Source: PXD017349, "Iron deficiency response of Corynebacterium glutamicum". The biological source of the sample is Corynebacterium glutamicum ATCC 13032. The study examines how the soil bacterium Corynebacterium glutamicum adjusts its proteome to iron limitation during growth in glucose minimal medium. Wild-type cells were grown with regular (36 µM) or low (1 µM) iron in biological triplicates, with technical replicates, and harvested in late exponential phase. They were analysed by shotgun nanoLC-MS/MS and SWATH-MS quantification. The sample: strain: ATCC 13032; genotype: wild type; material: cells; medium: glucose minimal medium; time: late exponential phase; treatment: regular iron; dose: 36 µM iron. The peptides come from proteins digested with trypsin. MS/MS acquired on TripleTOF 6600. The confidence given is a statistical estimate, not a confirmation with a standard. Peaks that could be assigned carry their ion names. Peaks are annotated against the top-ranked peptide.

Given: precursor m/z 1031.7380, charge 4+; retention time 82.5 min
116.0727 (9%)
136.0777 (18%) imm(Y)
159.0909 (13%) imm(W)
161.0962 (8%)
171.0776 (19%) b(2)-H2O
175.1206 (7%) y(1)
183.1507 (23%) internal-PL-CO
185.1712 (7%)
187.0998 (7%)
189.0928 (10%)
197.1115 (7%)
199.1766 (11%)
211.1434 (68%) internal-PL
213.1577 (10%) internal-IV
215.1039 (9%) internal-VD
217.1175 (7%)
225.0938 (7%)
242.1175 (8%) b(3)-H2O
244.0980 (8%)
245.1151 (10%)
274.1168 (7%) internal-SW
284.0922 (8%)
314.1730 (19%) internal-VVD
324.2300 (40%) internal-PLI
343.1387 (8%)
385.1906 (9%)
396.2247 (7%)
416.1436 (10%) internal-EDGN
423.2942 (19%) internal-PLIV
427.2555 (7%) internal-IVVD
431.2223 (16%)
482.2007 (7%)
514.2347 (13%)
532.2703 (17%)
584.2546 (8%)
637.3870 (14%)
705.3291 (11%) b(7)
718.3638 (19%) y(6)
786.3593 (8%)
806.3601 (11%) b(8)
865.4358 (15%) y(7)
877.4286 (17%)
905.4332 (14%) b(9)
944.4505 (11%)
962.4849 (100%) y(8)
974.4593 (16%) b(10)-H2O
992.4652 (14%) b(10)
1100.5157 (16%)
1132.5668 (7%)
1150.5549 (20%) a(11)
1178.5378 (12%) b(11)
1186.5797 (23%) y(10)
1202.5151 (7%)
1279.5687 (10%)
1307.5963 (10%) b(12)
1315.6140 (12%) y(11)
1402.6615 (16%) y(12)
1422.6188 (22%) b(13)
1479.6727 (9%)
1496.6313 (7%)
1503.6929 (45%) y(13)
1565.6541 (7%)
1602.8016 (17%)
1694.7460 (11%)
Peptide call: STASSDRTVSWEDGNEYPLIVVDVTSESHPFWTGAQR
Conf.: 0.90
Other possibilities: nothing close
Elemental formula: C180H267N49O63; Calculated monoisotopic mass: 4122.9195 Da; Taxon: Corynebacterium glutamicum; Precursor neutral mass: 4122.923 Da